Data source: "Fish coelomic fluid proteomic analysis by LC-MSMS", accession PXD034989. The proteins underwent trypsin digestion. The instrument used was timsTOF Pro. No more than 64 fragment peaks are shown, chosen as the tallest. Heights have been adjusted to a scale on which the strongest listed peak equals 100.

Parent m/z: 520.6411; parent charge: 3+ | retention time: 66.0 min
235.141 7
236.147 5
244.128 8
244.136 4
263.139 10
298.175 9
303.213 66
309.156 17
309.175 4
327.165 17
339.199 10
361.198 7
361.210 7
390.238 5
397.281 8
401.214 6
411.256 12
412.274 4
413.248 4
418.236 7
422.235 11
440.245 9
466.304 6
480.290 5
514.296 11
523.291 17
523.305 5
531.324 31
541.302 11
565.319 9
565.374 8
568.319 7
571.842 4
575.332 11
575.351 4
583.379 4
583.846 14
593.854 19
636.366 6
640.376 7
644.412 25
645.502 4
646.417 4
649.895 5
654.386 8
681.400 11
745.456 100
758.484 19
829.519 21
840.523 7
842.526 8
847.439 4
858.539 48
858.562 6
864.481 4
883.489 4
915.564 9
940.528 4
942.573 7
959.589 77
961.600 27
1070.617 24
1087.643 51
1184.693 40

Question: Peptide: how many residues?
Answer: 13 residues in total.

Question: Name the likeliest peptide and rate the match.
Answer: VYLPQTITILDKR
Estimated probability: 99%
Alternative assignments: -

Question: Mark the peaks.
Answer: y2 = 303.213; y3 = 418.236; y4 = 531.324; y5 = 644.412; y6 = 745.456; y7 = 858.539; y8 = 959.589; y8²⁺ = 480.290; y9 = 1087.643; y10 = 1184.693; b2 = 263.139; y3-NH3 = 401.214; y4-NH3 = 514.296; y7-H2O = 840.523; y8-NH3 = 942.573; y9-NH3 = 1070.617; y10-H2O²⁺ = 583.846; a2 = 235.141; int. DK = 244.128; int. PQT-H2O = 309.156; int. PQT = 327.165; int. LPQ = 339.199